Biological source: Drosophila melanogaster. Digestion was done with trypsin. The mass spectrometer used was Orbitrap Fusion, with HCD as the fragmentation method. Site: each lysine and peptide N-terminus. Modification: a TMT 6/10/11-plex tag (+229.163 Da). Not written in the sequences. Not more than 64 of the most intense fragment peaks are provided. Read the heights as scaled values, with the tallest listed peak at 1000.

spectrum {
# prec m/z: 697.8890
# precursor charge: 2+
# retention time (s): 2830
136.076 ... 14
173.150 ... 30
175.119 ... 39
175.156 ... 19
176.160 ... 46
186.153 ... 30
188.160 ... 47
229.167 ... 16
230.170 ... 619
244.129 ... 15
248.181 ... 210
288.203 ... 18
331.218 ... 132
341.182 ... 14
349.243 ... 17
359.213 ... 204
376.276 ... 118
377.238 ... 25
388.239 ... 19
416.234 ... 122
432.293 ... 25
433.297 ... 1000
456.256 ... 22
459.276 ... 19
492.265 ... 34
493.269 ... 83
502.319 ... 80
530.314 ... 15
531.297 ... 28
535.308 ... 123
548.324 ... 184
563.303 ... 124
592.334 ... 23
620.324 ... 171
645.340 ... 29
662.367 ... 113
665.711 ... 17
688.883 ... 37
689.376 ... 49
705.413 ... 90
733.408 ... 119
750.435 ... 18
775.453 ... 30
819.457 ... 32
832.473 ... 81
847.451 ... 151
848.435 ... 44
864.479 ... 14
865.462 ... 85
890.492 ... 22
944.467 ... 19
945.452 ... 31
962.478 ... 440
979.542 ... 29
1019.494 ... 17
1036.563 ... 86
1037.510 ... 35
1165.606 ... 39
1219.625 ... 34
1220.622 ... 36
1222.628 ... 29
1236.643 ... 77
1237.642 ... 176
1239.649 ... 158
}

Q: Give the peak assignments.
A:
* 433.297 = y2
* 230.170 = intact tag
* 962.478 = b7
* 359.213 = b1
* 548.324 = y3
* 620.324 = b4
* 847.451 = b6
* 331.218 = a1
* 563.303 = b3
* 535.308 = a3
* 416.234 = b2
* 733.408 = b5
* 376.276 = y1
* 662.367 = y4
* 705.413 = a5
* 1036.563 = y8
* 832.473 = y6
* 689.376 = p-NH3²⁺
* 688.883 = p-H2O²⁺
* 819.457 = a6
* 945.452 = b7-NH3
* 775.453 = y5
* 979.542 = y7
* 645.340 = y4-NH3
* 531.297 = y3-NH3
* 388.239 = a2
* 944.467 = b7-H2O
* 1019.494 = b8
* 530.314 = y3-H2O

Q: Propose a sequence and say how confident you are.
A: EGFGLNDGK (prob. 0.99)

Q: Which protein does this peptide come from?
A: nucleoside diphosphate phosphatase (NTPase, M9PBV2), residues 483 to 491 (other genes whose proteins hold it: 1).

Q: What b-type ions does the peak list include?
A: b1, b2, b3, b4, b5, b6, b7 and b8.

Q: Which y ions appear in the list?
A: y1, y2, y3, y4, y5, y6, y7 and y8.